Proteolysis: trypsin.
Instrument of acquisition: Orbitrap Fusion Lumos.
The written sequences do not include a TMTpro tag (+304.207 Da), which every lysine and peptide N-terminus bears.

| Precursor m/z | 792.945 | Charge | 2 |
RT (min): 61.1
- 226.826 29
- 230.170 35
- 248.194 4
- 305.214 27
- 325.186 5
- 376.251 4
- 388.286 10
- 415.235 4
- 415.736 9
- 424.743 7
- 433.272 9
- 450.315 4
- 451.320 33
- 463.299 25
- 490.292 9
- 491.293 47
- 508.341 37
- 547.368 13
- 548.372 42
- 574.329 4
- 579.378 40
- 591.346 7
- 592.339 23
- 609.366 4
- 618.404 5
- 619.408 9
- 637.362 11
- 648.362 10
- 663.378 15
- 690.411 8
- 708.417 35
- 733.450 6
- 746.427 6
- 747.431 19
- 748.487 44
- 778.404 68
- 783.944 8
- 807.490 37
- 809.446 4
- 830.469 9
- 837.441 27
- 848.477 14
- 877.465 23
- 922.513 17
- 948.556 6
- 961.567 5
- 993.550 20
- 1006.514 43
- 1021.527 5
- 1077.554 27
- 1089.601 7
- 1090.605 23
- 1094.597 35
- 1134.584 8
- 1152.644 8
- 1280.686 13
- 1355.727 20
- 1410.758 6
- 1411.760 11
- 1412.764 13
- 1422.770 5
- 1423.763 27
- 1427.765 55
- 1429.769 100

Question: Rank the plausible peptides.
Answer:
#1 WTADVEAGK [very strong]

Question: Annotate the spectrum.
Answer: 305.214 (whole tag), 451.320 (y1), 463.299 (a1), 491.293 (b1), 508.341 (y2), 574.329 (b2-H2O), 579.378 (y3), 592.339 (b2), 663.378 (b3), 690.411 (y4-H2O), 708.417 (y4), 778.404 (b4), 783.944 (parent-H2O^2), 807.490 (y5), 877.465 (b5), 922.513 (y6), 993.550 (y7), 1006.514 (b6), 1077.554 (b7), 1094.597 (y8), 1134.584 (b8)
Probable co-eluting peptide: QGFAEPSLK [z=2] - 490.292 (b2), 637.362 (b3), 748.487 (y4), 837.441 (b5), 1021.527 (b7)